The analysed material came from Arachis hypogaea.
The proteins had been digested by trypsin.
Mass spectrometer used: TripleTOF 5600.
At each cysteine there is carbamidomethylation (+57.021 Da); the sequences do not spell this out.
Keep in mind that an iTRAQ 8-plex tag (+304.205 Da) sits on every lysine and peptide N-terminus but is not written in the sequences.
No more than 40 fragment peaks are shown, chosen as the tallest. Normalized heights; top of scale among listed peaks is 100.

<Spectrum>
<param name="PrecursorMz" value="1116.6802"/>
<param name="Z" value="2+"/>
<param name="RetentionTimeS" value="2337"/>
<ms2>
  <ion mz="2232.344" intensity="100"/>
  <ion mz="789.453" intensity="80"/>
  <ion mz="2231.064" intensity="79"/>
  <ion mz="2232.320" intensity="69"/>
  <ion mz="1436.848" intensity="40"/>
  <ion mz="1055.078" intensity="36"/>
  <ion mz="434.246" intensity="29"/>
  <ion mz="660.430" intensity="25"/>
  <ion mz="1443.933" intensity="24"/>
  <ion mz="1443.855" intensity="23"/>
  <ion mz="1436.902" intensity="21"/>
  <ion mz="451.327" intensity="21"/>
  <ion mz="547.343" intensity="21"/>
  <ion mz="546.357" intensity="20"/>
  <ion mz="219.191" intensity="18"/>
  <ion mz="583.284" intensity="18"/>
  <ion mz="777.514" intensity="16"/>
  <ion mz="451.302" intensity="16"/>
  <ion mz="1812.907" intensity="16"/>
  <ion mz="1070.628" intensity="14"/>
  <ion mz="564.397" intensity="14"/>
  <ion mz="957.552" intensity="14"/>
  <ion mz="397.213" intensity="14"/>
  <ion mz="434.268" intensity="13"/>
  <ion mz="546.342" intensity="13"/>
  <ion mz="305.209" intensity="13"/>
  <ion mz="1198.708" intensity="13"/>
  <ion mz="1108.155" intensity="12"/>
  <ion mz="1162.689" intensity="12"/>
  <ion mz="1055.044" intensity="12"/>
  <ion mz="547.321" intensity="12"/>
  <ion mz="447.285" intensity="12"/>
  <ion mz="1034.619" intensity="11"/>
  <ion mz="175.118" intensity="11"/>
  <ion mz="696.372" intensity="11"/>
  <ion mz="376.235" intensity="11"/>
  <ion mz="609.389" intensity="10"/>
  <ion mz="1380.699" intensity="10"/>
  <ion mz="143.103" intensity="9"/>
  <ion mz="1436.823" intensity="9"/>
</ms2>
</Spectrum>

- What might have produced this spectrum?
  * EILEPAIQGTVNVLK	99%

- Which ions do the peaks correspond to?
  305.209 -> cleaved tag | 451.327 -> y_1 | 547.343 -> b_2 | 564.397 -> y_2 | 660.430 -> b_3 | 777.514 -> y_4 | 789.453 -> b_4 | 957.552 -> b_6 | 1070.628 -> b_7 | 1108.155 -> precursor-NH3(2+) | 1162.689 -> y_8 | 1198.708 -> b_8 | 1443.855 -> y_11 | 2232.344 -> precursor

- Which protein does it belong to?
  NAD-dependent epimerase/dehydratase domain-containing protein (Ahy_A01g004331, A0A445EVS5), residues 96 to 110 (other genes whose proteins hold it: 1).